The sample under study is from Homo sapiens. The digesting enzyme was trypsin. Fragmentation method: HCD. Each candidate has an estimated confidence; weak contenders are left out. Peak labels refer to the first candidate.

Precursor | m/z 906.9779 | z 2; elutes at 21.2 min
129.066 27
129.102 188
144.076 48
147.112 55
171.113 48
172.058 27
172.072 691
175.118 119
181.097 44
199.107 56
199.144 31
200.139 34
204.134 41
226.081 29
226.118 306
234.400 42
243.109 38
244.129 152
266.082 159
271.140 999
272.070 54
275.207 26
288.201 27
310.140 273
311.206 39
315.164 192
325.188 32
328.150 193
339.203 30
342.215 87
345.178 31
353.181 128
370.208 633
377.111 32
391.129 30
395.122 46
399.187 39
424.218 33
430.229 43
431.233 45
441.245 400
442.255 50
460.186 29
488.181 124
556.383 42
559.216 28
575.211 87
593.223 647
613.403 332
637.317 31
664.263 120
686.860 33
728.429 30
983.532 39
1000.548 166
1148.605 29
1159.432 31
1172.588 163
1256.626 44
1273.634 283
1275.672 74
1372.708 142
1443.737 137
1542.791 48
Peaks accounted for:
147.112: y1
275.207: y2
556.383: y5
613.403: y6
728.429: y7
1000.548: y10
1172.588: y12
1273.634: y13
637.317: y13 2+
1372.708: y14
686.860: y14 2+
1443.737: y15
172.072: b1
271.140: b2
370.208: b3
441.245: b4
129.102: y1-H2O
353.181: b3-NH3
424.218: b4-NH3
144.076: a1
342.215: a3
171.113: internal VA
199.144: internal VV
226.118: internal GPA
339.203: internal GPAL
Best match: (carb)-QVVAVTGDGTNDGPALKK
Match probability: 99%
Modifications: carbamylation on the N-terminus
Precursor error: +1.9 ppm
Explained intensity: 61%
Backbone bonds with an ion: 12 of 17